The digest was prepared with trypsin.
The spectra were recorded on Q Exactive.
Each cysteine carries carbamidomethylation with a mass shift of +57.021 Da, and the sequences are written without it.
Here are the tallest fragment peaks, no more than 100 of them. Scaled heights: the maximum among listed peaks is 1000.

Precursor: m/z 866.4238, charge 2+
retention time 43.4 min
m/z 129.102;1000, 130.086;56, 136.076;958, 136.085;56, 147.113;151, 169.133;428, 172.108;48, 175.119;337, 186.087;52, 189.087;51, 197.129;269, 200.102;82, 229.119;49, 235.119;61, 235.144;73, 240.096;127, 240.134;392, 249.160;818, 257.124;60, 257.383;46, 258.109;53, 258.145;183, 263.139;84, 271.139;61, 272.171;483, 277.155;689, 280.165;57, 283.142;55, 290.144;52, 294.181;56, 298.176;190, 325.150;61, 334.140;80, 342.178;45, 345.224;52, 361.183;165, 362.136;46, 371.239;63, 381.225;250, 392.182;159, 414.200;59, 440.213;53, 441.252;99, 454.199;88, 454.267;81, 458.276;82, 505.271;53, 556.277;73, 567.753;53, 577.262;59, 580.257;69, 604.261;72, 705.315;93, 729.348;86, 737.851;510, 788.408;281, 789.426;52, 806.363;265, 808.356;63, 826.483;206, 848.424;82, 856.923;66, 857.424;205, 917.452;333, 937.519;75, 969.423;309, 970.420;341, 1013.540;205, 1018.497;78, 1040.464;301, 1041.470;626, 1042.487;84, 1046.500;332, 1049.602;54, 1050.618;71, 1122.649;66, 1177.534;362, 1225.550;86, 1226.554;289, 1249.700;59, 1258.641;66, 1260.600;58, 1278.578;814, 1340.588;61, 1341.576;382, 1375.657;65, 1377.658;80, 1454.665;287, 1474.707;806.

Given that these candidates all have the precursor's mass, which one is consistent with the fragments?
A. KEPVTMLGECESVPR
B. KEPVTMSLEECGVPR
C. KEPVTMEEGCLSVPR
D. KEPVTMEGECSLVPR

Option C: KEPVTMEEGCLSVPR.

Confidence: 0.99
Peaks accounted for: y1 +R 175.119; y2 +P 272.171; y3 +V 371.239; y4 +S 458.276; y7 +GCL 788.408; y8 +E 917.452; y9 +E 1046.500; y10 +M 1177.534; y11 +T 1278.578; y12 +V 1377.658; y13 +P 1474.707; y13 2+ 737.851; b2 +KE 258.145; b4 +PV 454.267; y4-NH3 441.252; y13-NH3 2+ 729.348; b2-H2O 240.134; p-H2O 2+ 857.424; internal PVT-H2O 280.165; internal PVT 298.176; internal TME 362.136
Further peaks fit a co-eluting peptide: IYLDGQAYTTQDADR, charge 2, m/z 865.41; its peaks: b2 277.155; y2 290.144; y3 361.183; y6 705.315; y7 806.363; y8 969.423; y9 1040.464; y11 1225.550